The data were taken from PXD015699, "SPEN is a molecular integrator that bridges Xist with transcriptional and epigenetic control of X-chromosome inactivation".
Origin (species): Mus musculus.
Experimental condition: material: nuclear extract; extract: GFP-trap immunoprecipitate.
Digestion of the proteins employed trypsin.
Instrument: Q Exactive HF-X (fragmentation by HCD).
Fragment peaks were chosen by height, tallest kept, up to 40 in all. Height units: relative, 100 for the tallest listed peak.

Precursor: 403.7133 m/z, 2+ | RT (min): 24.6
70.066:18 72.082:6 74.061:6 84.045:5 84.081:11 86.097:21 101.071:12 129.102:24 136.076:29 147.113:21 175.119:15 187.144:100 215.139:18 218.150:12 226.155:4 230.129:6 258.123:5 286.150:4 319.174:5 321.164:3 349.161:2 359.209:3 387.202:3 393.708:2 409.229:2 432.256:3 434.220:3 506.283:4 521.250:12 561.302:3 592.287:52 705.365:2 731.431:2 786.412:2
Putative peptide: TLASMQR (confidence 99%)
PTMs: none
Calculated monoisotopic mass: 805.4116 Da
Explained intensity: 60%
Protein: Integrator complex subunit 2 (Ints2, Q80UK8)
Protein positions: 661-667
Residues the ladder does not order: M5-Q6
Labelled peaks: 74.06 a1, 84.05 imm Q-NH3, 86.10 imm L/I, 101.07 imm Q, 175.12 y1, 187.14 a2, 215.14 b2, 286.15 y2-NH3, 434.22 y3, 521.25 y4, 592.29 y5, 705.37 y6